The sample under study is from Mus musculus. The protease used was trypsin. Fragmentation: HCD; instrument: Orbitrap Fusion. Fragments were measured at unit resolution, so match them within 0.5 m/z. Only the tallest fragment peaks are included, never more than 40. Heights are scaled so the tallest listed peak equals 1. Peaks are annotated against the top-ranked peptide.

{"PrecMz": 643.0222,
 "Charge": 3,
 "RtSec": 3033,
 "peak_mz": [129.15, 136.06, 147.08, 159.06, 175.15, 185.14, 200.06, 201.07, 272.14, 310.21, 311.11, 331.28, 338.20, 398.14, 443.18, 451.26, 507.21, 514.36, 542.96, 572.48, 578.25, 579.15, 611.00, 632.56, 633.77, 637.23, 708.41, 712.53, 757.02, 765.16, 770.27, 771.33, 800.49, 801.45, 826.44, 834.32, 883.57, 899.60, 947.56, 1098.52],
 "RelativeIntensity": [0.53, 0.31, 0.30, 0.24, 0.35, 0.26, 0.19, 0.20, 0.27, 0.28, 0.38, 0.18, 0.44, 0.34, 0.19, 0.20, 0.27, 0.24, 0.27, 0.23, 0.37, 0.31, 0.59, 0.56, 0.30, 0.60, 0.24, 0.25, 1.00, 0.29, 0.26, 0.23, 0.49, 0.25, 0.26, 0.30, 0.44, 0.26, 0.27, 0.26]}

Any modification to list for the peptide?
No reportable modification.

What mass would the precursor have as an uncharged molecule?
Evaluating 3 × (m/z − 1.00728) gives 1926.045 Da.

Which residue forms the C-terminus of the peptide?
Lysine, i.e. K.

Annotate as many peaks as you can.
147.08 (y1 +K), 331.28 (y3 +AL), 572.48 (y5 +LK), 800.49 (y7 +EV), 899.60 (y8 +V), 757.02 (y15++), 200.06 (b2 +QA), 834.32 (b17++), 129.15 (y1-H2O), 310.21 (b3-H2O), 311.11 (b3-NH3), 398.14 (b4-NH3 or b9-H2O++), 708.41 (y14++ or b8-NH3), 637.23 (p-H2O+++), 801.45 (y7 M+1)

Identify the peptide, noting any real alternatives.
QAQSPGGVSSEVEVLKALK
Certainty: almost certain, 99%

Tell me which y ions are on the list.
y1, y3, y5, y7, y8 and y15.

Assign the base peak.
You are looking at y15++ at m/z 757.02, which corresponds to the last 15 residues (PGGVSSEVEVLKALK), charge 2+.

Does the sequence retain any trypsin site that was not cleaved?
Missed sites: 1, after K16.